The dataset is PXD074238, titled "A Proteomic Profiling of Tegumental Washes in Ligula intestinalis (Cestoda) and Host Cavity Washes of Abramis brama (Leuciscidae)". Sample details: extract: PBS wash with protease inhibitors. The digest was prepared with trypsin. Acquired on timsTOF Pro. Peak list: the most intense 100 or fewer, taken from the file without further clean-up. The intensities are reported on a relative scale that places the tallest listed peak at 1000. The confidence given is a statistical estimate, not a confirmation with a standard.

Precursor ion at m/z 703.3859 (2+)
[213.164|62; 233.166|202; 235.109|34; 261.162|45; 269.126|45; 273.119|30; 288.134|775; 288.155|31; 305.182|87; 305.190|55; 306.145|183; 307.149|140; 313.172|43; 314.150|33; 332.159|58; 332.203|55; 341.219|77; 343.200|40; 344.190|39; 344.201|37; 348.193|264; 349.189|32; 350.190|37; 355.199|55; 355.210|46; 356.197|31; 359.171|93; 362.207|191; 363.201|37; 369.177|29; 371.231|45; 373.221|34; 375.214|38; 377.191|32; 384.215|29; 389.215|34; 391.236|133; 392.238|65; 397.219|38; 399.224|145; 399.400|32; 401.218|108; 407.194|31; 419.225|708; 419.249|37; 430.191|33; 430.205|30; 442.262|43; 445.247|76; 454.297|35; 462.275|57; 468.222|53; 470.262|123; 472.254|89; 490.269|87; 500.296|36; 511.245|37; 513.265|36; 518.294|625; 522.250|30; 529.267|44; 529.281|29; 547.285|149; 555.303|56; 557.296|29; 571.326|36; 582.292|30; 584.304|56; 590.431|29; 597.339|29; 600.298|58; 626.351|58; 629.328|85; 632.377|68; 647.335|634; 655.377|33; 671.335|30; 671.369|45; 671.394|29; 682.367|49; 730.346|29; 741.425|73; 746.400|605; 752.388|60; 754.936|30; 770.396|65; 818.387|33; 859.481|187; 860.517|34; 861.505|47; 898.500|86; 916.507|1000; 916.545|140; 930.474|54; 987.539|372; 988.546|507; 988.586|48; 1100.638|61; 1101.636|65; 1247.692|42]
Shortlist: no confident match
Precursor neutral mass: 1404.757 Da